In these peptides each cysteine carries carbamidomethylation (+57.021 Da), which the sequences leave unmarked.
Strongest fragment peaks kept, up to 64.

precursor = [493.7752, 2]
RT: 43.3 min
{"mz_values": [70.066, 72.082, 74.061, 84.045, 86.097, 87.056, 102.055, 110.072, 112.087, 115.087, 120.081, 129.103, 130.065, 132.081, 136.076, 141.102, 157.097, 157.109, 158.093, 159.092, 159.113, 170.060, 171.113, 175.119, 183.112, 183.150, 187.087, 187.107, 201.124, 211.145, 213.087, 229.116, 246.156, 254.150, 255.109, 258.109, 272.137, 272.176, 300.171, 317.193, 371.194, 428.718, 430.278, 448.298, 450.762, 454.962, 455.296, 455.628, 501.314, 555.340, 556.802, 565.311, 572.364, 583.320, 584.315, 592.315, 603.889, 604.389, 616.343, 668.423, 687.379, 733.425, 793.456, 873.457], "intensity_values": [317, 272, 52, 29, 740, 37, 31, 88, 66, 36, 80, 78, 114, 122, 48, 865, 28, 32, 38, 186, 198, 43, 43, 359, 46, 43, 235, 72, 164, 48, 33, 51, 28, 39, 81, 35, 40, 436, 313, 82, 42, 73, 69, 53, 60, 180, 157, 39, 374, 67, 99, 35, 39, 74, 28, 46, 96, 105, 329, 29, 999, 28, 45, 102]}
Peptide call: LWADAIAAR
Conf.: 99%
Modified residues: none
Formula: C45H71N13O12
Precursor error: +1.3 ppm
Cleavages seen: 8 of 8
Protein: TetR-family transcriptional regulator (FRAAL3566, Q0RJV1)
Location: 145-153
Organism: Frankia alni
Annotated peaks: 175.12 [y1], 246.16 [y2], 317.19 [y3], 430.28 [y4], 501.31 [y5], 616.34 [y6], 687.38 [y7], 873.46 [y8], 300.17 [b2], 157.11 [y1-H2O], 158.09 [y1-NH3], 428.72 [y8-NH3^2], 272.18 [a2], 258.11 [int. ADA], 371.19 [int. ADAI], 86.10 [L/I immonium], 112.09 [R-NH3 immonium], 159.09 [W immonium]

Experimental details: Derived from Frankia alni ACN14a. Experimental condition: strain: ACN14a. Enzyme: trypsin. These spectra were measured on Q Exactive.